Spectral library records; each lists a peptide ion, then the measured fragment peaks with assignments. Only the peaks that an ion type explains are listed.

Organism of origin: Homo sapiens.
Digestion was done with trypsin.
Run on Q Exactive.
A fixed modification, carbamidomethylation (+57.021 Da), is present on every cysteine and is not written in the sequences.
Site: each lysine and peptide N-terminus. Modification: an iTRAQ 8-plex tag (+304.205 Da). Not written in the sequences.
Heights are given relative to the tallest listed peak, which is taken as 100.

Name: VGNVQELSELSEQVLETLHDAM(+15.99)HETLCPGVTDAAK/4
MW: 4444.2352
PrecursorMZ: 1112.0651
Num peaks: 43
101.071 16 imm Q
102.055 15 imm E
110.072 39 imm H
133.043 6 imm C(cam)
155.082 26 internal-PG
183.113 13 internal-LS-H2O
199.072 13 internal-SE-H2O
201.124 12 internal-LS
215.139 10 internal-TL
217.082 31 internal-SE
240.098 11 internal-QE-H2O
254.150 18 internal-PGV
258.110 22 internal-QE
305.210 24 whole tag
312.155 26 internal-ELS-H2O
315.113 11 internal-CPG
330.165 11 internal-ELS
345.139 13 internal-SEQ
404.279 79 b1
451.316 86 y1
461.301 17 b2
470.223 12 internal-PGVTD
522.354 39 y2
522.803 31 y8-H2O^2
531.811 40 y8^2
575.343 38 b3
593.391 66 y3
611.821 11 y9^2
646.420 9 a4
674.415 55 b4
708.419 37 y4
802.468 48 b5
809.465 67 y5
931.510 76 b6
965.545 17 y7
1037.514 6 b25^3
1044.598 65 b7
1062.609 100 y8
1131.624 15 b8
1222.623 20 y9
1260.669 34 b9
1335.721 5 y10
1373.768 20 b10
Probability correct: 98%

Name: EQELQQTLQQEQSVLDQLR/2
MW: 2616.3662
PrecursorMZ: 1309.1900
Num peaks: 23
101.072 7 imm Q
158.093 11 y1-NH3
175.119 67 y1
288.203 10 y2
305.210 37 whole tag
416.262 100 y3
434.252 87 b1
531.291 8 y4
562.310 50 b2
644.369 32 y5
663.362 22 a3
691.353 72 b3
743.435 13 y6
804.431 43 b4
830.465 12 y7
932.493 34 b5
958.524 12 y8
1060.565 23 b6
1161.598 9 b7
1215.625 14 y10
1300.675 26 parent-NH3^2
1456.748 22 y12
1557.821 24 y13
Probability correct: 99%

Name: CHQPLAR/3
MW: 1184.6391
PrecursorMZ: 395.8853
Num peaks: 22
101.071 12 imm Q
110.072 100 imm H
112.087 4 imm R-NH3
133.043 6 imm C(cam)
158.093 8 y1-NH3
175.119 30 y1
229.129 9 y2-NH3
246.156 9 y2
282.181 4 internal-PLA
284.170 4 y5-NH3^2
301.654 4 b2^2
342.214 3 y3-NH3
359.239 9 y3
365.681 3 b3^2
437.246 8 a1
439.265 7 y4-NH3
456.293 44 y4
465.239 25 b1
567.324 7 y5-NH3
574.303 7 a2
584.357 5 y5
602.298 4 b2
Probability correct: 99%

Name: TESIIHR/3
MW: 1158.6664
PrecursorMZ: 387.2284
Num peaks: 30
102.055 30 imm E
110.072 100 imm H
112.087 6 imm R-NH3
156.593 10 y2^2
157.108 5 y1-H2O
158.092 16 y1-NH3
173.128 17 internal-SI-CO
175.119 92 y1
201.124 3 internal-SI
213.133 5 y3^2
223.156 4 internal-IH-CO
251.150 15 internal-IH
252.145 15 y6^3
294.168 6 y2-H2O
295.151 20 y2-NH3
312.178 41 y2
406.255 13 b1
408.236 7 y3-NH3
425.262 66 y3
507.303 4 a2
517.290 6 b2-H2O
535.299 20 b2
538.345 16 y4
594.336 6 a3
604.321 19 b3-H2O
622.330 17 b3
625.377 26 y5
717.398 3 b4-H2O
736.410 5 y6-H2O
754.421 8 y6
Probability correct: 99%